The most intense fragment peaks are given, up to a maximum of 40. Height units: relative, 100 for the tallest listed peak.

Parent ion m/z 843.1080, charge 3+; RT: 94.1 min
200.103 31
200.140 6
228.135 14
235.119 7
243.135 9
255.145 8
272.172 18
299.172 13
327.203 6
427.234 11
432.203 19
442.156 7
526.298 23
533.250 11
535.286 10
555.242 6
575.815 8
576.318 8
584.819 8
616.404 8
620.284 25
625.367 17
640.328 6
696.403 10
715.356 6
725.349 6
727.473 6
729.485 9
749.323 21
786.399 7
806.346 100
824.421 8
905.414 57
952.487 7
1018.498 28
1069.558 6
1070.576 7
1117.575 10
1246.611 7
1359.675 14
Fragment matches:
272.172: y2 +PR
432.203: y3 +C(cam)
533.250: y4 +T
620.284: y5 +S
749.323: y6 +E
806.346: y7 +G
905.414: y8 +V
1018.498: y9 +L
1117.575: y10 +V
1246.611: y11 +E
200.103: b2 +AQ
299.172: b3 +V
427.234: b4 +Q
526.298: b5 +V
625.367: b6 +V
696.403: b7 +A
1069.558: b11
255.145: y2-NH3
200.140: QV-CO internal
228.135: QV internal
243.135: LE internal
327.203: VQV internal
Call: AQVQVVAGTNTVLEVLVGESTC(cam)PR (confidence 90%)
PTMs: carbamidomethylation on C22
Chemical formula: C107H183N31O37S
Calculated monoisotopic mass: 2526.3112 Da
Backbone bonds with an ion: 17 of 23
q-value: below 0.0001
Precursor neutral mass: 2526.302 Da

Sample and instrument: Protease: trypsin. Fragmentation was done with HCD.